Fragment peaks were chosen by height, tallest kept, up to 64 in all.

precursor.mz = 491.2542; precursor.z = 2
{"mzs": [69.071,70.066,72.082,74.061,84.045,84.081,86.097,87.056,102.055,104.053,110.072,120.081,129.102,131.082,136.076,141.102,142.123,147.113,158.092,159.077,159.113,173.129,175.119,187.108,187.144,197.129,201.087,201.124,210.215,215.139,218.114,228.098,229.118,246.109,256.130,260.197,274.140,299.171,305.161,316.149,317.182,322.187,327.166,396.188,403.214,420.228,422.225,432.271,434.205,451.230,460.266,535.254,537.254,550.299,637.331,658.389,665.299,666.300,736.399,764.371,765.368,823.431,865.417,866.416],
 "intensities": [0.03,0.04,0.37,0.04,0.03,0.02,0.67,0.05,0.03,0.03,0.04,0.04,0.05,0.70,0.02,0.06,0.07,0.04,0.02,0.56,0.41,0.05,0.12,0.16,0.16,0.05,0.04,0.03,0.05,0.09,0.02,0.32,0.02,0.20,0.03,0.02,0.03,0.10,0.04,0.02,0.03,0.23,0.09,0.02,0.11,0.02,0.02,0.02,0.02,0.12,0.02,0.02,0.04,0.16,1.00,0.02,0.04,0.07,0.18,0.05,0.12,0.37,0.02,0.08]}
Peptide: SASVSVEFR, 0.99
Elemental formula: C42H68N12O15 | Theoretical neutral mass: 980.4927 Da | Mass error: +1.2 ppm | Bonds covered: 7 of 8 | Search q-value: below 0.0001 | Protein match: Stress-induced protein (H16_A0952, Q0KD24) | Position in protein: 28-36 | Species: Cupriavidus necator | Order not fixed by the main ion series: S1-A2
Annotated peaks: y1 175.119, y2 322.187, y3 451.230, y4 550.299, y5 637.331, y6 736.399, y7 823.431, b2 159.077, b3 246.109, y1-NH3 158.092, y2-NH3 305.161, y3-NH3 434.205, y7-H2O++ 403.214, b3-H2O 228.098, b4-H2O 327.166, a2 131.082, a3 218.114, internal SV-CO 159.113, internal SV 187.108, internal VE-CO 201.124, internal VE 229.118, internal SVS-H2O 256.130, internal SVS 274.140, internal SVE 316.149, imm(V) 72.082, imm(E-H2O) 84.045, imm(E) 102.055, imm(F) 120.081

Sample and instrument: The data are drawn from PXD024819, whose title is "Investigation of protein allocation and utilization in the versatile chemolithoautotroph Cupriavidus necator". Sample species: Cupriavidus necator H16. Recorded for this sample: strain: H16 (DSM 428); genome: GCA_000009285.2; material: whole cells; setting: chemostat steady state; medium: minimal medium, ammonium limitation (fructose carbon source); dilution rate: 0.20 per hour. Protease used: trypsin. Acquisition details: instrument Q Exactive HF, fragmentation HCD.